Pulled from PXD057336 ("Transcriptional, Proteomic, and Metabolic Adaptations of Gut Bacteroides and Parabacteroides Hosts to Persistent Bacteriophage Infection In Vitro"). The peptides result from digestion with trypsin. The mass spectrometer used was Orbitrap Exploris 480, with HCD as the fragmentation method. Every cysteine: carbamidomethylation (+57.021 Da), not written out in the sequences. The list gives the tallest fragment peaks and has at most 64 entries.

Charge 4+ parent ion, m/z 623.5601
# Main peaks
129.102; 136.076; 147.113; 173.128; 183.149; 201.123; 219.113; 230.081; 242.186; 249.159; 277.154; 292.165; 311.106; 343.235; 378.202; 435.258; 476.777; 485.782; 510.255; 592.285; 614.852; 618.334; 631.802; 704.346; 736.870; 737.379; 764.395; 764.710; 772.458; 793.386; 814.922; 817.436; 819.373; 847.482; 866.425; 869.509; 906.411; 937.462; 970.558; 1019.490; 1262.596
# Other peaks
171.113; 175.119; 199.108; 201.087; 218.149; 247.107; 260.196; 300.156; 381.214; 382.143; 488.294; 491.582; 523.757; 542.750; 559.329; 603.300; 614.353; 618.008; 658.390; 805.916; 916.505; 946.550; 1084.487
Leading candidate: LSAAGRGEYNPITDNDSELGKQR, probability 90%
Modified residues: none | Molecular formula: C103H167N33O39 | Calculated mass: 2490.2099 Da | Error: +0.6 ppm | Matched intensity: 17% | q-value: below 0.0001 | Measured neutral mass: 2490.211 Da | Stretches of unproven order: A3-N10, P11-I12, T13-L19, G20-Q22
Ions assigned: [(136.076, "Imm-Y"), (173.128, "a2"), (175.119, "y1"), (201.123, "b2"), (488.294, "y4"), (491.582, "y13+++"), (631.802, "y11++"), (736.870, "y13++"), (793.386, "y22+++"), (866.425, "y15-H2O++"), (1019.490, "b10"), (1262.596, "y11")]
Probably mixed in: YM(ox)AEGAVEYAK/2 at m/z 624.28, with y1 147.113, y2 218.149, b2 311.106, y3 381.214, b3 382.143, y4 510.255, y7 737.379, y9 937.462